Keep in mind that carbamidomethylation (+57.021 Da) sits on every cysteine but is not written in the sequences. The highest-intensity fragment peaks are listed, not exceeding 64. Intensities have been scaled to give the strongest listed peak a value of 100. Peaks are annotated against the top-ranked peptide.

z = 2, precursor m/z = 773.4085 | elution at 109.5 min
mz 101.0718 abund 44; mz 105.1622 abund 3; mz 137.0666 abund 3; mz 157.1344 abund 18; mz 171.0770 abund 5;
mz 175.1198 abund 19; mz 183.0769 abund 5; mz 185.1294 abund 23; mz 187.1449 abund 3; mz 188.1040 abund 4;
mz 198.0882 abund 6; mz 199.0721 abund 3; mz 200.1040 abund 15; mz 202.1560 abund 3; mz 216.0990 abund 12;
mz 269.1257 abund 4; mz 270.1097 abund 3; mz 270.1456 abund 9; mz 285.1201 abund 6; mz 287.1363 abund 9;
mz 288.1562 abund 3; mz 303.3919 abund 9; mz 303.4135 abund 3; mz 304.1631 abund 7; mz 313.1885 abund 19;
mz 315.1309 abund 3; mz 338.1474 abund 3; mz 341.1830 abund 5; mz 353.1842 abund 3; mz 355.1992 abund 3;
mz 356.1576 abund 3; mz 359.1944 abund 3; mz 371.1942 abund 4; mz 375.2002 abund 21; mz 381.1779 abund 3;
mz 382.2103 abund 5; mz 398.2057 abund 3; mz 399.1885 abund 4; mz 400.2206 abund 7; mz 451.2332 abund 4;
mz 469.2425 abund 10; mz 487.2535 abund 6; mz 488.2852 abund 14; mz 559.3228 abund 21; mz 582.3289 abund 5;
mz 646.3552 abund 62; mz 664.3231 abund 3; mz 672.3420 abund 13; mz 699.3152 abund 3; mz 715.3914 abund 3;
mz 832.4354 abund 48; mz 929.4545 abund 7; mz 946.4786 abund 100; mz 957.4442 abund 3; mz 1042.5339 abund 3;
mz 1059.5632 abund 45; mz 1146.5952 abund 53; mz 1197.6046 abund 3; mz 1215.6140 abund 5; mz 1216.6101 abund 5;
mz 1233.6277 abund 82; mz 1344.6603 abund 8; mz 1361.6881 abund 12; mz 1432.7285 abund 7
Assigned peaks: 175.1198 y1, 304.1631 y2, 375.2002 y3, 488.2852 y4, 559.3228 y5, 646.3552 y6, 832.4354 y7, 946.4786 y8, 1059.5632 y9, 1146.5952 y10, 1233.6277 y11, 1361.6881 y12, 1432.7285 y13, 185.1294 b2, 313.1885 b3, 400.2206 b4, 487.2535 b5, 287.1363 y2-17, 929.4545 y8-17, 1042.5339 y9-17, 1215.6140 y11-18, 1216.6101 y11-17, 1344.6603 y12-17, 672.3420 y12-18^2, 382.2103 b4-18, 469.2425 b5-18, 582.3289 b6-18, 157.1344 a2, 188.1040 QS-28 internal, 198.0882 QS-18 internal, 200.1040 AQ internal, 216.0990 QS internal, 270.1456 SSI-18 internal, 288.1562 SSI internal, 101.0718 Imm-Q
Sequence: IAQSSINWSALAER (0.99)
Molecular formula: C67H108N20O22
Mass error: +5.0 ppm
Matched intensity: 87%
Species: Drosophila melanogaster
Neutral mass: 1544.802 Da
Residues whose order the peaks leave open: none

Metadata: The sample is from Drosophila melanogaster. The proteins underwent trypsin digestion. Precursor fragmentation: HCD.